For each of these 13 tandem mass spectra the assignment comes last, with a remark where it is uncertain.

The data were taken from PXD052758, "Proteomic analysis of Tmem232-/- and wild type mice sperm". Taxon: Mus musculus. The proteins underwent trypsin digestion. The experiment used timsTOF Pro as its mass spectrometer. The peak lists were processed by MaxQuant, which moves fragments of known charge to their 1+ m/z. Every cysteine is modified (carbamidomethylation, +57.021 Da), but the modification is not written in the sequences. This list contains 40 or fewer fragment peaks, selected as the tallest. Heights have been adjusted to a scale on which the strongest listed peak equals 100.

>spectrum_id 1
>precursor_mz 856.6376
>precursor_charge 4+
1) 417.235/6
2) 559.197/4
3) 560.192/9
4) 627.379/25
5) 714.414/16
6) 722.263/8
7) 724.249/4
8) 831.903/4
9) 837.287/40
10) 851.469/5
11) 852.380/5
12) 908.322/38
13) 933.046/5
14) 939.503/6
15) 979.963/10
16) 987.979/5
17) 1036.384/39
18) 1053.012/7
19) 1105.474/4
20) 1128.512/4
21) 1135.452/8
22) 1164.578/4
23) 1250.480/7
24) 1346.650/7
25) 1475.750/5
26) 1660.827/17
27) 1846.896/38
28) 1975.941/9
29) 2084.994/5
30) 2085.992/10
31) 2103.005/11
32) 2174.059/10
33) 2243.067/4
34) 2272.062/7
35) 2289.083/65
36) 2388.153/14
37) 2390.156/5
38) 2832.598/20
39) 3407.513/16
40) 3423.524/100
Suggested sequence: M[+15.9949]EWNYDAQVN[-17.0265]AQQWADKCTFSHSPIELR, speculative
Peak labels: y5 627.379, y6 714.414, y7 851.469, y11 1346.650, y14 1660.827, y15 1846.896, y16^2+ 987.979, y17 2103.005, y18 2174.059, b10 1250.480, b23^3+ 933.046, y7-18^2+ 417.235, y17-18 2084.994, y17-17 2085.992, b4-18 559.197, b4-17 560.192, b5-18 722.263, b6-18 837.287, b7-18 908.322, b8-18 1036.384, b9-18 1135.452, p-17^4+ 852.380, p 3423.524

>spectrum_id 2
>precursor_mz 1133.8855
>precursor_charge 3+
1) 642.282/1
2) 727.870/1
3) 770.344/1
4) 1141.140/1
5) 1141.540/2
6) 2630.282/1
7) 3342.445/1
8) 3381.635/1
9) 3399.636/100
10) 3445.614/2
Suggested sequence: GNDGAVGAAGPPGPTGPTGPP[+15.9949]GFP[+15.9949]GAVGAKGEAGP[+15.9949]QGAR, speculative / GNDGAVGAAGPP[+15.9949]GPTGPTGPPGFP[+15.9949]GAVGAKGEAGP[+15.9949]QGAR, speculative / GNDGAVGAAGPP[+15.9949]GPTGPTGPP[+15.9949]GFP[+15.9949]GAVGAKGEAGPQGAR, speculative
Positional isomers that this scan does not fully resolve.
Peak labels under the best match: y16^2+ 727.870, y29 2630.282, b8 642.282, b10 770.344, p 3399.636

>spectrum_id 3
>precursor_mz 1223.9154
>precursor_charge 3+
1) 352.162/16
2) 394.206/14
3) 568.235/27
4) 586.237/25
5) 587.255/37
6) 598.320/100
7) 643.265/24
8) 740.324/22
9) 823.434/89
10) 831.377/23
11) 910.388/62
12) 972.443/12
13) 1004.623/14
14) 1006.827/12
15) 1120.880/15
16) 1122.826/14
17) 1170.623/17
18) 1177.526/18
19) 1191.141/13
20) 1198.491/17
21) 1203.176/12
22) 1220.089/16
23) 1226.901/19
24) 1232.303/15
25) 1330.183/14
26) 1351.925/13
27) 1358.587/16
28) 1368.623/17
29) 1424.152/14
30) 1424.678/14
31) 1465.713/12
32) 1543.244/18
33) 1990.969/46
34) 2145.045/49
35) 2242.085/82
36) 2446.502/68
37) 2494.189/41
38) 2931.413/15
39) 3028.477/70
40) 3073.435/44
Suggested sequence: TGDSGPAGPP[+15.9949]GPP[+15.9949]GPPGPPGPPSGGYDFSFLPQPPQEK, speculative
Peak labels: y5 598.320, y7 823.434, y10 1170.623, y18 1990.969, y20 2145.045, y21 2242.085, y29^2+ 1465.713, b7 586.237, b8 643.265, b9 740.324, b11 910.388, b14 1177.526, b7-18 568.235

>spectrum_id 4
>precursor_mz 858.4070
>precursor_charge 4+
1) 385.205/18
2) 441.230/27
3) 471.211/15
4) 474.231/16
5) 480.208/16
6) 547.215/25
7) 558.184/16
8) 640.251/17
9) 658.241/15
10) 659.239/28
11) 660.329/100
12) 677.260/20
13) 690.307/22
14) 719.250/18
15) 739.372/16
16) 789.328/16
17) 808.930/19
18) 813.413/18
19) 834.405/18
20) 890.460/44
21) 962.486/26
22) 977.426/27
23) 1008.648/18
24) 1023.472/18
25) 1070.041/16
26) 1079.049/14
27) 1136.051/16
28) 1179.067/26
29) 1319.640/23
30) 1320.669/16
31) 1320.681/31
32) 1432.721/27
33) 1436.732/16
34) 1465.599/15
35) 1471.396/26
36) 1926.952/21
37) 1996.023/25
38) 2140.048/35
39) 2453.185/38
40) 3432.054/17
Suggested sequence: CEEGVTVTTPSMSGAGSYLALPALTN[+0.9840]MHHELR, fair
Peak labels: y11 1319.640, y11^2+ 660.329, y12 1432.721, y14^2+ 808.930, y15^2+ 890.460, y17^2+ 962.486, y20^2+ 1070.041, y22^2+ 1179.067, b9 977.426, b6-18 658.241

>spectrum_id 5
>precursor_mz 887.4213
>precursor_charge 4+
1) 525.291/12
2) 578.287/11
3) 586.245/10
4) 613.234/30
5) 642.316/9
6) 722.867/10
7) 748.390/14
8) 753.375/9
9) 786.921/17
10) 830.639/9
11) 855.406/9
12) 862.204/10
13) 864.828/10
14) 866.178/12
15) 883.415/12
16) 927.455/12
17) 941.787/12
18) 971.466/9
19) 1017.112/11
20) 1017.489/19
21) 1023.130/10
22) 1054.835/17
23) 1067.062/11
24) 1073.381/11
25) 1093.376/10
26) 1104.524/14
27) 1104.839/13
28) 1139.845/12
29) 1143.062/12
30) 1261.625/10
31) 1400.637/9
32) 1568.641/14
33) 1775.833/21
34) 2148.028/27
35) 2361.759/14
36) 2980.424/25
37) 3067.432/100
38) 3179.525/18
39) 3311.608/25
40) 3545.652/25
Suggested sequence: SFMISADMAHAVHPNYSDKHEENHRPLFHK selected as M+1, speculative
Peak labels: y17 2148.028, y18^2+ 1143.062, y25 2980.424, y26 3067.432, y26^3+ 1023.130, y28 3311.608, y28^3+ 1104.524, y16-17^2+ 1017.489, p 3545.652

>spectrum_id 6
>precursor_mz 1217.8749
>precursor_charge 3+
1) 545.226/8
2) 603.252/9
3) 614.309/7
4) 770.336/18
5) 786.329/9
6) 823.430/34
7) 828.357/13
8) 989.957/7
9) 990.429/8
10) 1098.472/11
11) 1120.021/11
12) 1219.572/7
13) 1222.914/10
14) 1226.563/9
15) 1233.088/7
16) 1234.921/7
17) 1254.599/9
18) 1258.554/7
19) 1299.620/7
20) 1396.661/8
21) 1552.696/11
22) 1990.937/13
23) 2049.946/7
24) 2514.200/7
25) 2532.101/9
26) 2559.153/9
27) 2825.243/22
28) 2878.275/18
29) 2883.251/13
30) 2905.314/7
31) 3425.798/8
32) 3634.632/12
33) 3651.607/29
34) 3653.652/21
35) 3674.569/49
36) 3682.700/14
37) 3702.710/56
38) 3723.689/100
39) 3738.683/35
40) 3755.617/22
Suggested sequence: GSQGSQGPAGPP[+15.9949]GPP[+15.9949]GPP[+15.9949]GPPGVSGGGYDFGFEGDFYR, speculative / GSQGSQGPAGPP[+15.9949]GPP[+15.9949]GPPGPP[+15.9949]GVSGGGYDFGFEGDFYR, speculative / GSQGSQGPAGPP[+15.9949]GPPGPP[+15.9949]GPP[+15.9949]GVSGGGYDFGFEGDFYR, speculative / GSQGSQGPAGPPGPP[+15.9949]GPP[+15.9949]GPP[+15.9949]GVSGGGYDFGFEGDFYR, speculative
Positional isomers that this scan does not fully resolve.
Peak labels under the best match: y6 786.329, y8 990.429, y28 2825.243, b6 545.226, b9 770.336, y15-18^2+ 828.357

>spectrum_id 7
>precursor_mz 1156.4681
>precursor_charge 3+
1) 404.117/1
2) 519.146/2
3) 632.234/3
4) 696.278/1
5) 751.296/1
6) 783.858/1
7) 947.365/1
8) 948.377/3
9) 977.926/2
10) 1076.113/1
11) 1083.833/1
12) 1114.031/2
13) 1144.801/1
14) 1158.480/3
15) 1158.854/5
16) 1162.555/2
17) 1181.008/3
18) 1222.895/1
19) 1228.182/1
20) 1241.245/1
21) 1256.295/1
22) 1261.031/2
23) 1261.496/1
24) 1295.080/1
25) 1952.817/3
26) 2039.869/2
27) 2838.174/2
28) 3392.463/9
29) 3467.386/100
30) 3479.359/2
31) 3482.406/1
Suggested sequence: NECDISEVCTGYSPECPKDEFQAN[+0.9840]GFPCR, fair / NECDISEVCTGYSPECPKDEFQ[+0.9840]ANGFPCR, speculative
Positional isomers that this scan does not fully resolve.
From protein: Disintegrin and metalloproteinase domain-containing protein 7 (Adam7, O35227)
Peak labels under the best match: y13^2+ 783.858, y16 1952.817, y17 2039.869, y20^2+ 1181.008, y21^2+ 1261.031, b3 404.117, b4 519.146, b5 632.234, b8 947.365, p 3467.386

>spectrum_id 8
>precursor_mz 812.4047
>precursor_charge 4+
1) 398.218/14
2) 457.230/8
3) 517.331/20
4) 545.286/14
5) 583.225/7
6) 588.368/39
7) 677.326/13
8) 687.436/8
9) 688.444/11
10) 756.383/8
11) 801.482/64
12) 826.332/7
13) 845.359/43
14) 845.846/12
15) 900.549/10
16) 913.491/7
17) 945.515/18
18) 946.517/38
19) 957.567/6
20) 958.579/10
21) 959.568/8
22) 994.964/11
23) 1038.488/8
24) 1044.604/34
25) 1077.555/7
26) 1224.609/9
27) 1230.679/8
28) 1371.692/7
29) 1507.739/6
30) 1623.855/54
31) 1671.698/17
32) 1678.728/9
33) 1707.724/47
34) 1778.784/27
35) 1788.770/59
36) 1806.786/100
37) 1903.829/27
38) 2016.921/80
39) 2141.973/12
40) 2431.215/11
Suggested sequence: PTSCHGWVLGEHGDSSVPIWSGVNVAGVTLK, good
PTMs: only the fixed ones
Calculated mass: 3245.5928 Da
Error: -1.0 ppm
Explained intensity: 66%
From protein: L-lactate dehydrogenase C chain (Ldhc, P00342)
Cleavage: one end was not made by the enzyme
Peak labels: y5 517.331, y6 588.368, y7 687.436, y8 801.482, y9 900.549, y10 957.567, y11 1044.604, y12 1230.679, b5 583.225, b7 826.332, b9 1038.488, b16 1707.724, b17 1806.786, b18 1903.829, b19 2016.921, b16-18^2+ 845.359, b17-18 1788.770, a17 1778.784

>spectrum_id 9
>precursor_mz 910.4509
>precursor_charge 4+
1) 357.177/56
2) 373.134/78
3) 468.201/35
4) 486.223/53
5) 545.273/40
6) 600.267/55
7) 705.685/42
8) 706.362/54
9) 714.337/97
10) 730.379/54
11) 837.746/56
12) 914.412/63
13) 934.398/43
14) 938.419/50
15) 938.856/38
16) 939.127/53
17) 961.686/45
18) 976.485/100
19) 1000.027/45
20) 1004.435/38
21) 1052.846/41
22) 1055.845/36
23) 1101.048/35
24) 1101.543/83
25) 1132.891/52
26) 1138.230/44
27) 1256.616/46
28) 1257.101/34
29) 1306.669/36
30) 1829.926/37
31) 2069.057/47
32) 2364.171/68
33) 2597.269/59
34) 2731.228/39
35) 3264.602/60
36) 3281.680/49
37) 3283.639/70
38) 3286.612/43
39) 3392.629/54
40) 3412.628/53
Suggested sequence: NLEGADILSNTFYSN[+0.9840]GLHTPYETTIRPTASQAR, tentative
Peak labels: y7 730.379, y18^2+ 1000.027, y20^2+ 1101.048, y21 2364.171, y22^3+ 837.746, b3 357.177, b6 600.267, y30-18 3264.602, b5-17 468.201, internal EGAD 373.134, y20^2+ isotope 1101.543

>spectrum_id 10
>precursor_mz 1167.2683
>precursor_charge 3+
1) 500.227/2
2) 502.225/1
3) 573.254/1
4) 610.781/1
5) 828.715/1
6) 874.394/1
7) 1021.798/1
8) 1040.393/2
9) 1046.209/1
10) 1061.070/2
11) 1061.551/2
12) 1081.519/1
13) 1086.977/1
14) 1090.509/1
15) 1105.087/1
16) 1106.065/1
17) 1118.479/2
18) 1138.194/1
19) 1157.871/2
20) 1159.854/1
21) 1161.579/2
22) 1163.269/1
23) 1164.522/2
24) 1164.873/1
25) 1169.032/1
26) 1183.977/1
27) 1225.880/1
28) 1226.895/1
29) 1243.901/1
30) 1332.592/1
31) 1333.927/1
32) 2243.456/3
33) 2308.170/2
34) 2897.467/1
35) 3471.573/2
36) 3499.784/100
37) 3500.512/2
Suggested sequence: SFQHLLQTLNRPDSELQLSTGN[+0.9840]GLFVNNDLK, speculative / SFQHLLQTLN[+0.9840]RPDSELQLSTGNGLFVNNDLK, speculative / SFQHLLQTLNRPDSELQ[+0.9840]LSTGNGLFVNNDLK, speculative
Positional isomers that this scan does not fully resolve.
Peak labels under the best match: y20^2+ 1081.519, b4 500.227, b18^2+ 1061.070, b26 2897.467, p-17^3+ 1161.579, p 3499.784

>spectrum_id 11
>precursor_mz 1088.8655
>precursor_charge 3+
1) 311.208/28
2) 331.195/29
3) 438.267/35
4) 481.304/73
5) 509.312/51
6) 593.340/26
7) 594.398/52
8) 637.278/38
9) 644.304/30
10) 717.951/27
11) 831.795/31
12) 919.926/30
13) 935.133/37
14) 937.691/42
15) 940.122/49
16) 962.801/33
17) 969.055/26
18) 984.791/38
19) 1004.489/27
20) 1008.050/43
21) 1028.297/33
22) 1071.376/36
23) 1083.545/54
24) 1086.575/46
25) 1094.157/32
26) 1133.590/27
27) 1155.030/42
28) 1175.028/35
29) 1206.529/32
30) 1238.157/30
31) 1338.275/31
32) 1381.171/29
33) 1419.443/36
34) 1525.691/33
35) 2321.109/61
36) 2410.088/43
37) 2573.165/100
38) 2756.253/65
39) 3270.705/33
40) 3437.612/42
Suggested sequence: GPLAGILAYTEDQVVSTDFN[+0.9840]GNPHSSIFDAK, speculative / GPLAGILAYTEDQVVSTDFNGN[+0.9840]PHSSIFDAK, speculative
Positional isomers that this scan does not fully resolve.
Peak labels under the best match: y5 593.340, y12^2+ 644.304, y25 2756.253, b6 509.312, b11 1086.575

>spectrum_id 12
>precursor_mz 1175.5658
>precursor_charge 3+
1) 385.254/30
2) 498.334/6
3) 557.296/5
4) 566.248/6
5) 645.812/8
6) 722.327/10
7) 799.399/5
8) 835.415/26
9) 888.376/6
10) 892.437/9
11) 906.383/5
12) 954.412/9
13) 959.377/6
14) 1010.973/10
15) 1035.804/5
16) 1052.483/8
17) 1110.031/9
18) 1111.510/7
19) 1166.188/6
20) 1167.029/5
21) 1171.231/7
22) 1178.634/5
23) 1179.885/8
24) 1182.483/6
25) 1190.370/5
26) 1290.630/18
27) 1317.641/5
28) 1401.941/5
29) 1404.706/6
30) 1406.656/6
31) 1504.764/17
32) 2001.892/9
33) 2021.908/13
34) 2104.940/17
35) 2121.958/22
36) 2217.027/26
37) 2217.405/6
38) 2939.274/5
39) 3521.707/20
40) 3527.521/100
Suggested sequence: TVSYN[+0.9840]GVLGPECGTEDINLTLDPYSENSIPLR, good
PTMs: deamidation on N5
Calculated mass: 3523.6665 Da
Error: +2.6 ppm
Explained intensity: 40%
From protein: Protein-glutamine gamma-glutamyltransferase 2 (Tgm2, P21981)
Peak labels: y3 385.254, y4 498.334, y11 1290.630, y11^2+ 645.812, y13 1504.764, b5 566.248, b7 722.327, b8 835.415, b9 892.437, b20 2121.958, b20-17 2104.940, b21-18 2217.027

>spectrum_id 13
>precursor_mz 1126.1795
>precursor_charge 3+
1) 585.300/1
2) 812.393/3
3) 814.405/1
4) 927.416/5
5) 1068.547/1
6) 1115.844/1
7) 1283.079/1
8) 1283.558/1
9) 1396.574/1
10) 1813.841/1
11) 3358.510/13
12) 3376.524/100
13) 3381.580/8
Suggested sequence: QLNQTASAPNHTADN[+0.9840]GVGAEEETLDPNQYYK, speculative / QLNQTASAPN[+0.9840]HTADNGVGAEEETLDPNQYYK, speculative
Positional isomers that this scan does not fully resolve.
Peak labels under the best match: y6 812.393, y7 927.416, b5 585.300, b8 814.405, b25^2+ 1283.079, p 3376.524